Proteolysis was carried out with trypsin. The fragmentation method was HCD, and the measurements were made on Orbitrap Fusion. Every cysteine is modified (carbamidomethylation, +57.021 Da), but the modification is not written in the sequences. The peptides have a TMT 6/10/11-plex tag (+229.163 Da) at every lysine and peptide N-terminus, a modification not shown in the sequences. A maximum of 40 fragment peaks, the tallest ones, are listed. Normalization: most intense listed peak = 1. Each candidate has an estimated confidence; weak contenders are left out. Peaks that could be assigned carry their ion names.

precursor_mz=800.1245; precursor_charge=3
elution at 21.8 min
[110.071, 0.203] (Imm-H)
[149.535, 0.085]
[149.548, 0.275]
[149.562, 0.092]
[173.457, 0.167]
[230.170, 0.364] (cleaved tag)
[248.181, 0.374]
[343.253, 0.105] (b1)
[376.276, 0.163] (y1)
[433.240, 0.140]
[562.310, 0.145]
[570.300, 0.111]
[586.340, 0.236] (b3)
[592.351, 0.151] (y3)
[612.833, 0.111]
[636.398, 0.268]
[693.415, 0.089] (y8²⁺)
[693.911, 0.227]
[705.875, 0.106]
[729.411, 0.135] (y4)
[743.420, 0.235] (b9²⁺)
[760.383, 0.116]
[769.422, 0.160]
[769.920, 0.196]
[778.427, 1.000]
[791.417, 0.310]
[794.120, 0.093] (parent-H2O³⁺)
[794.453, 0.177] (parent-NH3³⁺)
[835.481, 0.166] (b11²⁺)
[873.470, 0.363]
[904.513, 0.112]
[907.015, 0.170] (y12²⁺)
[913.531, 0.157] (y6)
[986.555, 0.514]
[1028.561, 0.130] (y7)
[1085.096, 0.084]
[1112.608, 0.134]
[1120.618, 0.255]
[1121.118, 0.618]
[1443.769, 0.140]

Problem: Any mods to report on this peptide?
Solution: No modification to report.

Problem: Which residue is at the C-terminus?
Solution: Lysine, written K.

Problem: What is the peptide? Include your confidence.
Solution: LQDLQGEKDALHSEK (prob. 0.99)

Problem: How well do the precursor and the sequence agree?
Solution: The calculated m/z comes out at 800.1230, for an error of +1.9 ppm.

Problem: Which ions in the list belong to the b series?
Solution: b1, b3, b9 and b11.

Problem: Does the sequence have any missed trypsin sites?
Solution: 1 missed: after K8.

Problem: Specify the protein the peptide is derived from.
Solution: Protein diaphanous homolog 1 (DIAPH1, O60610), residues 513 to 527.